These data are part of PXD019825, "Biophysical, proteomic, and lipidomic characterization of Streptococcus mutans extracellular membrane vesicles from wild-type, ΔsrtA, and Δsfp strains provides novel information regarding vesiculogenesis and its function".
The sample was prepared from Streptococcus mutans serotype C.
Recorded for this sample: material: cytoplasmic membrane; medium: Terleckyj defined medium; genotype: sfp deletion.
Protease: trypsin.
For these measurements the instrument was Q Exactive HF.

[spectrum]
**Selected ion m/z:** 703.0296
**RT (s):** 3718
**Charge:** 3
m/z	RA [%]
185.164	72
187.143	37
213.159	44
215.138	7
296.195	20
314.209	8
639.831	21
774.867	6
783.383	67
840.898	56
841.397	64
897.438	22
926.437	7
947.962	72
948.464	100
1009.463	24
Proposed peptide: LVTLDGTEIRPGGSFSGGTSR
Probability correct: 90%
Modifications: none
Molecular formula: C89H147N27O32
Theoretical neutral mass: 2106.0705 Da
Intensity explained: 99%
Backbone bonds with an ion: 6 of 20
Species: Streptococcus mutans
Precursor neutral mass: 2106.067 Da
Assigned peaks:
  948.464 y19++ isotope
  185.164 a2
  947.962 y19++
  783.383 y16++
  841.397 y17++ isotope
  840.898 y17++
  213.159 b2
  187.143 internal TL-CO
  1009.463 y11
  897.438 y18++
  639.831 y13++
  296.195 b3-H2O
  314.209 b3
  215.138 internal TL
  774.867 y16-NH3++